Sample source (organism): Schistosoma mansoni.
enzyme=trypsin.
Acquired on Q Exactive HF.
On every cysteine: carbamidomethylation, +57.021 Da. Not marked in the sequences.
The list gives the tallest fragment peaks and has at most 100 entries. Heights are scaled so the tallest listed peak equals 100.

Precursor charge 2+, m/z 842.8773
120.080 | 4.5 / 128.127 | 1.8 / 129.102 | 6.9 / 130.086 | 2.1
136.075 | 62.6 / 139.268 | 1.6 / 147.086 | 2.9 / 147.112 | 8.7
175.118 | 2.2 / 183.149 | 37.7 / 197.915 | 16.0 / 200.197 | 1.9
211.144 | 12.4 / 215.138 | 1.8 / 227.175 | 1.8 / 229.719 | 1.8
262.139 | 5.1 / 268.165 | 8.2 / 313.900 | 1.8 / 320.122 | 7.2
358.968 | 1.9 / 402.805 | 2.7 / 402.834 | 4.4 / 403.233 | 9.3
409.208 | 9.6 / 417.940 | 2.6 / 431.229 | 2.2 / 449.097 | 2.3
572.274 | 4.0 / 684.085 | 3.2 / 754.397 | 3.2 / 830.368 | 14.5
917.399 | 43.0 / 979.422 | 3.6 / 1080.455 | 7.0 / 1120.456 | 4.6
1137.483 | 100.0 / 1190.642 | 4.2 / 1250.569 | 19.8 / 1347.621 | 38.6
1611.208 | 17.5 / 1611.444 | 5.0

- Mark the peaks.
  y1+	147.112
y2+	262.139
y3+	409.208
y4+	572.274
y7+	830.368
y8+	917.399
y9+	1080.455
y10+	1137.483
y11+	1250.569
y12+	1347.621
y1-H2O+	129.102
y1-NH3+	130.086
y10-NH3+	1120.456
b3-H2O+	320.122
internal-PI-CO	183.149
internal-PI	211.144
internal-PIG	268.165
internal-YPIG	431.229
immonium F	120.080
immonium Y	136.075

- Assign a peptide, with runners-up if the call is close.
  SSYPIGYSGSNYFDK, 99%

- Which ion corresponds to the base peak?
  Ion: y10+. m/z: 1137.483. Corresponds to the last 10 residues (GYSGSNYFDK), charge 1+.

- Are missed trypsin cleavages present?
  It has none.